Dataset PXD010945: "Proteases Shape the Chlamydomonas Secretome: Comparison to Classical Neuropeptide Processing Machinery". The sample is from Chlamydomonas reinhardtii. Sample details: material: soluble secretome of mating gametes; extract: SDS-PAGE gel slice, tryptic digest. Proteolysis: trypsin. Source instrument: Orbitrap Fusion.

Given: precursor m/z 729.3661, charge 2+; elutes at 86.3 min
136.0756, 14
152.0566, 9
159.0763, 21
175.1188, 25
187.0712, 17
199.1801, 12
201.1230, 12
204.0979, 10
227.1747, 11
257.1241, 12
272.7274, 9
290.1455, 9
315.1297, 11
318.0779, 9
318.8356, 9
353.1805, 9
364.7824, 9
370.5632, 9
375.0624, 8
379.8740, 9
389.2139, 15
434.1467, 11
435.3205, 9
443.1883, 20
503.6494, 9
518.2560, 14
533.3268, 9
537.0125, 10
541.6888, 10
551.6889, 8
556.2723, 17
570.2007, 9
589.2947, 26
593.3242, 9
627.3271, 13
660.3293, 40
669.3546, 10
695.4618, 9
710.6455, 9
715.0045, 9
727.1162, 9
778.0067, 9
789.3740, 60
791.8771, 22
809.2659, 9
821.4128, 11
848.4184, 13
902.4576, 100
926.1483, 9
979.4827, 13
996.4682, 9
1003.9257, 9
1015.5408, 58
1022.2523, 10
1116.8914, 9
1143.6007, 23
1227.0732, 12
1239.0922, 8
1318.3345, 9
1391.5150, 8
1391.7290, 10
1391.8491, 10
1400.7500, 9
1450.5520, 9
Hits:
1) DAQQLLEAAEVDR (0.99)
Modifications: none
Molecular formula: C60H100N18O24
Intensity explained: 54%
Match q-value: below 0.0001
Residues the ladder does not order: D1-A2
Interpreted peaks: {"175.1188": "y1", "290.1455": "y2", "389.2139": "y3", "518.2560": "y4", "589.2947": "y5", "660.3293": "y6", "789.3740": "y7", "902.4576": "y8", "1015.5408": "y9", "1143.6007": "y10", "187.0712": "b2", "315.1297": "b3", "443.1883": "b4", "556.2723": "b5", "669.3546": "b6", "627.3271": "y11-H2O^2", "159.0763": "a2", "199.1801": "internal-LL-CO", "227.1747": "internal-LL", "257.1241": "internal-QQ"}